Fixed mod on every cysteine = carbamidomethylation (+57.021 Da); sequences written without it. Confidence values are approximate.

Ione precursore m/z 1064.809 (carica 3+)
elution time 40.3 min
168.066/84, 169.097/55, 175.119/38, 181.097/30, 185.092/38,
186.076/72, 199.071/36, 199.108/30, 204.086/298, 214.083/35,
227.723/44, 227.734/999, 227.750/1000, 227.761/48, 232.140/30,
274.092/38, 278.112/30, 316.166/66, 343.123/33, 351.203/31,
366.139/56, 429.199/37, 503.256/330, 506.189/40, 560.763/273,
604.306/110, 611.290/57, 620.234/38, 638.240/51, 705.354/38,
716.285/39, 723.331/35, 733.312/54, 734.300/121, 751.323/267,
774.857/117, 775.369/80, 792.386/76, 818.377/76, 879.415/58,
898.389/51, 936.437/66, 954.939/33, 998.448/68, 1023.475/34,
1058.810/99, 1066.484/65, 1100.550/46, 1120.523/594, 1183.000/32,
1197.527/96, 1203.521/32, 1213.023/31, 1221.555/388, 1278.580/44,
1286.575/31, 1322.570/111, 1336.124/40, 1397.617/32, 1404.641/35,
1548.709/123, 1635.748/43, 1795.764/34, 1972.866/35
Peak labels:
y12: 1120.523
y13: 1221.555
y5: 503.256
y12^2+: 560.763
b7: 751.323
y16: 1548.709
b7-NH3: 734.300
y16^2+: 774.857
y6: 604.306
precursor-H2O^3+: 1058.810
b11: 1197.527
y8-NH3: 775.369
y17^2+: 818.377
y8: 792.386
y20^2+: 998.448
y10: 936.437
PAF internal: 316.166
b10: 1066.484
y9: 879.415
y13^2+: 611.290
PA internal: 169.097
b7-H2O: 733.312
b6: 638.240
y18^2+: 898.389
y17: 1635.748
b5-H2O: 506.189
b6-H2O: 620.234
SP internal: 185.092
y1: 175.119
y7: 705.354
PTET internal: 429.199
b3-H2O: 214.083
a7: 723.331
y18: 1795.764
y11: 1023.475
y19^2+: 954.939
b4-H2O: 343.123
b13: 1397.617
y24-NH3^2+: 1213.023
PT-H2O internal: 181.097
PT internal: 199.108
YN internal: 278.112
y2: 232.140
Rank 1: SGSEYNLPAFMSLCSPTETPSGSSTTPSSGR - very strong
PTMs: only the fixed ones
Calculated mass: 3191.4023 Da
Bonds covered: 19 of 30

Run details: Digestion enzyme: trypsin. The fragmentation method was HCD.